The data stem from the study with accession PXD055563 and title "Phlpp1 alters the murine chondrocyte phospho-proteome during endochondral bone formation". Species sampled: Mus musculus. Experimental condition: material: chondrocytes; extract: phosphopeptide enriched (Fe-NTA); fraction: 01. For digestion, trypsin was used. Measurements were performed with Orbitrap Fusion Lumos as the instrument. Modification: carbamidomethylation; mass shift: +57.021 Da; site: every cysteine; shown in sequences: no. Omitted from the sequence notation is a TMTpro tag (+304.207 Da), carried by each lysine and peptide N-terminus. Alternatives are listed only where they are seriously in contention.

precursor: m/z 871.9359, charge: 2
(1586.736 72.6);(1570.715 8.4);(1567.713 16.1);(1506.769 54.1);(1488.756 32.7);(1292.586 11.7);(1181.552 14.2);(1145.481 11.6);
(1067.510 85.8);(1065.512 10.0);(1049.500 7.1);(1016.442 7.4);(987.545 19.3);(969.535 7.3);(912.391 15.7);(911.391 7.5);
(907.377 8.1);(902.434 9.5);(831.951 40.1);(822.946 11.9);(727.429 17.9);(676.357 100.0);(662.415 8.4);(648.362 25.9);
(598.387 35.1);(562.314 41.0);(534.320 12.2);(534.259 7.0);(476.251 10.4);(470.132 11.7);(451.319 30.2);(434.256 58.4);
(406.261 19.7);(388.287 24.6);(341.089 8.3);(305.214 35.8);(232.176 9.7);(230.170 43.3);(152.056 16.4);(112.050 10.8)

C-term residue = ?
That is phenylalanine (F).

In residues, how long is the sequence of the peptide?
The peptide is 8 residues long.

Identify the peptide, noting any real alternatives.
EQNPY[Phospho]EKF - 0.99

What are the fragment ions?
| m/z | ion |
|---|---|
| 305.214 | cleaved tag |
| 341.089 | internal-PY[Phospho] |
| 406.261 | a1 |
| 434.256 | b1 |
| 470.132 | internal-PY[Phospho]E |
| 534.259 | y5++ |
| 534.320 | a2 |
| 562.314 | b2 |
| 598.387 | y2 |
| 648.362 | a3 |
| 676.357 | b3 |
| 727.429 | y3 |
| 822.946 | p-H3PO4++ |
| 902.434 | internal-PY[Phospho]EK |
| 1016.442 | b5 |
| 1049.500 | y5-H2O |
| 1067.510 | y5 |
| 1145.481 | b6 |
| 1181.552 | y6 |
| 1292.586 | y7-NH3 |

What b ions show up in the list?
b1, b2, b3, b5 and b6.

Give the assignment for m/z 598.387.
The annotation at m/z 598.387 is y2, which stands for the last 2 residues (KF), charge 1+.

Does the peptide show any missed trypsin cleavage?
Yes; the enzyme missed 1, after K7.